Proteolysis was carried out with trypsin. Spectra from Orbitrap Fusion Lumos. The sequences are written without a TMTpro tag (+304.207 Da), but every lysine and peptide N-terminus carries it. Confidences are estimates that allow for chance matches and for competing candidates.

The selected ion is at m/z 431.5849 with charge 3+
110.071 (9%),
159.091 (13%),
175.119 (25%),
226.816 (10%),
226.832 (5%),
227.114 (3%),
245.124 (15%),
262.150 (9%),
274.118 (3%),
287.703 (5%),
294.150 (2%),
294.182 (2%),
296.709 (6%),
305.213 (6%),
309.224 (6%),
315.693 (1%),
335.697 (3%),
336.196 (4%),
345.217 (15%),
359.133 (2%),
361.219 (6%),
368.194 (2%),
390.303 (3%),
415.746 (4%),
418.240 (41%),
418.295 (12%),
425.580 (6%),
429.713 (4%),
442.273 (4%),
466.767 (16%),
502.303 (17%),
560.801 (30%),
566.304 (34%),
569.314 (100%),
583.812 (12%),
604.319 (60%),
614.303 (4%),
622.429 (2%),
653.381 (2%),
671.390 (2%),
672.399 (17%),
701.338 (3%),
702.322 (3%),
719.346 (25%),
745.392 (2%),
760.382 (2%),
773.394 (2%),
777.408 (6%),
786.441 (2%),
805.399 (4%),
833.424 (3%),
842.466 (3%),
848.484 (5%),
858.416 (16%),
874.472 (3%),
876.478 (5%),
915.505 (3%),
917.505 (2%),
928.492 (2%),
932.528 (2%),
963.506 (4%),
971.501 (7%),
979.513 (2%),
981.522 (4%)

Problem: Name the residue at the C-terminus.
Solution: Arginine, i.e. R.

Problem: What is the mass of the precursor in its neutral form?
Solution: 1291.733 Da, obtained as 3 × (m/z − 1.00728).

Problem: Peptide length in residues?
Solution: 8 amino acid residues.

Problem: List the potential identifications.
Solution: LRDWGVSR (prob. 99%)

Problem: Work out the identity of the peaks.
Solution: 604.319 (y5), 418.240 (y4), 719.346 (y6), 175.119 (y1), 672.399 (b3-NH3), 466.767 (b5++), 858.416 (y7-NH3), 345.217 (b3++), 245.124 (y2-NH3), 159.091 (imm. W), 418.295 (b1), 262.150 (y2), 361.219 (y3), 305.213 (intact tag), 425.580 (precursor-H2O+++), 287.703 (b2++), 429.713 (y7-NH3++), 701.338 (y6-H2O), 390.303 (a1), 702.322 (y6-NH3), 915.505 (b5-NH3), 294.150 (y5-NH3++), 932.528 (b5), 359.133 (int(DWG))

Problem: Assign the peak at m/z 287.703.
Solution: The ion observed at m/z 287.703 is b2++. It represents the first 2 residues (LR), charge 2+.

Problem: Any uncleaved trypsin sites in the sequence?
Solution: 1 in total, after R2.